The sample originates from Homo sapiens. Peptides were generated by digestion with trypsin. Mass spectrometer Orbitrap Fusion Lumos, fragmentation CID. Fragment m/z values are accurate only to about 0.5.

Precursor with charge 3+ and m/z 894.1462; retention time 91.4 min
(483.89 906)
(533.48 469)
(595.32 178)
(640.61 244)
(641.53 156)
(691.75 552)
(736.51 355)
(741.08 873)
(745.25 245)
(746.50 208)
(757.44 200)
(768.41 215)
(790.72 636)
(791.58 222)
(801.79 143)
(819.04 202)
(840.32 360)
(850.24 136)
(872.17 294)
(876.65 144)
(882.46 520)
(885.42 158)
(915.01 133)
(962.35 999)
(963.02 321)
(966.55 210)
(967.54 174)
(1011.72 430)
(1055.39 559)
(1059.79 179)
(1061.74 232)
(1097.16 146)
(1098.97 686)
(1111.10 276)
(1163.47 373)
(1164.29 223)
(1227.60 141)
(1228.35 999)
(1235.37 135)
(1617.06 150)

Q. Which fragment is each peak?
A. y6 at 966.55, y6^2 at 483.89, y7^2 +V at 533.48, y11^2 at 741.08, y12^2 +V at 790.72, y13^2 +V at 840.32, y15^2 +DE at 962.35, y16^2 +V at 1011.72, y17^2 +S at 1055.39, y18^2 +S at 1098.97, y19^2 +E at 1163.47, y20^2 +E at 1227.60, y20^3 at 819.04, y10^2 or b13-18^2 at 691.75

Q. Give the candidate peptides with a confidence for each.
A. LIEESSVDEVVVTNTVPHEVQK(+229.16)
Confidence in the match: very high

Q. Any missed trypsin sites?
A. It has none.

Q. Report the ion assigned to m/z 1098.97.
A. The peak at m/z 1098.97 belongs to y18^2, i.e. the last 18 residues (SSVDEVVVTNTVPHEVQK), charge 2+.

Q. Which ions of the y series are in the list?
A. y6, y7, y11, y12, y13, y15, y16, y17, y18, y19 and y20.

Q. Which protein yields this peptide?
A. Phosphoribosyl pyrophosphate synthase-associated protein 1 (PRPSAP1, Q14558), residues 296 to 317.